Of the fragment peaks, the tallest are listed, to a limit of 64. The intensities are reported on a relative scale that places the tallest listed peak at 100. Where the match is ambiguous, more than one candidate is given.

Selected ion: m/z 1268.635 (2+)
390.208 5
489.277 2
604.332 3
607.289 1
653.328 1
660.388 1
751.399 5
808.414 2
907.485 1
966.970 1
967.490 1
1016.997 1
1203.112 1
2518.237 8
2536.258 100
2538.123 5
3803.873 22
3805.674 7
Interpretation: LDLYVFGVGDVNQEDVNGLVSQR, probability 0.90
PTMs: none
Formula: C111H174N30O38
Monoisotopic mass: 2535.2605 Da
Matched intensity: 70%
Bond coverage: 6 of 22
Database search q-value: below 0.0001
From protein: C3/C5 convertase (LOC113038496, A0A6P6IVN0)
Order taken from the database: L1-V5, G9-L19, S21-R23
Fragment matches: 2536.258 (parent); 390.208 (y(3)); 751.399 (b(6)); 604.332 (b(5)); 808.414 (b(7)); 489.277 (y(4)); 907.485 (b(8)); 966.970 (y(18)++)

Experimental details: For digestion, trypsin was used. Instrument | timsTOF Pro.